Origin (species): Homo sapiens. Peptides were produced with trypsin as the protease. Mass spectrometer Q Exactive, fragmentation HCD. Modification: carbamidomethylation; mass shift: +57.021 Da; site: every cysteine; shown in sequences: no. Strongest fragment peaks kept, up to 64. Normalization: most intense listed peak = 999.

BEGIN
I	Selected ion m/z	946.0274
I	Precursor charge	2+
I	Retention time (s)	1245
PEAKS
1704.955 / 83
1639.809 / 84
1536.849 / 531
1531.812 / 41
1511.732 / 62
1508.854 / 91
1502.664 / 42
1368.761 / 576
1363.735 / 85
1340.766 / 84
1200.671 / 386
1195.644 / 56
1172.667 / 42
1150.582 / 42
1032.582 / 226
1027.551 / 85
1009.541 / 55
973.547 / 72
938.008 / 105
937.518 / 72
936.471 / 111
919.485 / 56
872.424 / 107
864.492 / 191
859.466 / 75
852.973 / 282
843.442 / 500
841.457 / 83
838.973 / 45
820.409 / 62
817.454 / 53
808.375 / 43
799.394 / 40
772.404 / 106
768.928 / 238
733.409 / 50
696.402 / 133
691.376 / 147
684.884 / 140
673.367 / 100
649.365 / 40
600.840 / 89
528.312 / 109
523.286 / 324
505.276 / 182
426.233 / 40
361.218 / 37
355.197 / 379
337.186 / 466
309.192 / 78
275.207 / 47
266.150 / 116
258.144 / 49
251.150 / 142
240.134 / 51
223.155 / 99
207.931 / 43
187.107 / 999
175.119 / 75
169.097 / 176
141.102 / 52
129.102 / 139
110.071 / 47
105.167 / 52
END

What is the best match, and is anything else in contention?
KEAAKPAPAPAPAPAPAPAPA, 99%

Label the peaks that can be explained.
mz,ion
187.107,y2
355.197,y4
426.233,y5
523.286,y6
691.376,y8
859.466,y10
1027.551,y12
1195.644,y14
1363.735,y16
258.144,b2
528.312,b5
696.402,b7
864.492,b9
1032.582,b11
1200.671,b13
600.840,b13^2+
649.365,b14^2+
1368.761,b15
684.884,b15^2+
733.409,b16^2+
1536.849,b17
768.928,b17^2+
817.454,b18^2+
852.973,b19^2+
169.097,y2-H2O
337.186,y4-H2O
240.134,b2-H2O
1340.766,a15
1508.854,a17
937.518,precursor-NH3^2+
266.150,internal PAP
505.276,internal PAPAPA

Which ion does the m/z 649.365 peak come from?
The ion b14^2+ accounts for m/z 649.365: the first 14 residues (KEAAKPAPAPAPAP), charge 2+.

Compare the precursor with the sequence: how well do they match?
The expected m/z is 946.0254, making the error +2.1 ppm.